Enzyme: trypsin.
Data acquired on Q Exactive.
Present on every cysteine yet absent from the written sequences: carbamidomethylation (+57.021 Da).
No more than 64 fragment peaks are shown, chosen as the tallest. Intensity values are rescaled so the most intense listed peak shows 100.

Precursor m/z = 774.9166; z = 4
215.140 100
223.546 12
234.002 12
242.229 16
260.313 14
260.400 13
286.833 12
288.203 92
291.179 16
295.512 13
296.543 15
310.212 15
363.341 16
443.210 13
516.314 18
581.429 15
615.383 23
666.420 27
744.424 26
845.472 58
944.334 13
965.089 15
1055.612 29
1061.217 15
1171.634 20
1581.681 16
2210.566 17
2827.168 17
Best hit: EIPVISVVAIMGTTEESAVDPLTEVLN[Deamidated]IR
Confidence in the match: 0.60
Competing matches: nothing close
Measured neutral mass: 3095.637 Da
Marked peaks:
215.140 100 a2
223.546 12 ?
234.002 12 ?
242.229 16 ?
260.313 14 ?
260.400 13 ?
286.833 12 ?
288.203 92 y2
291.179 16 ?
295.512 13 ?
296.543 15 ?
310.212 15 int(IPV)
363.341 16 ?
443.210 13 ?
516.314 18 y4
581.429 15 ?
615.383 23 y5
666.420 27 ?
744.424 26 y6
845.472 58 y7
944.334 13 ?
965.089 15 ?
1055.612 29 y9
1061.217 15 ?
1171.634 20 ?
1581.681 16 ?
2210.566 17 ?
2827.168 17 ?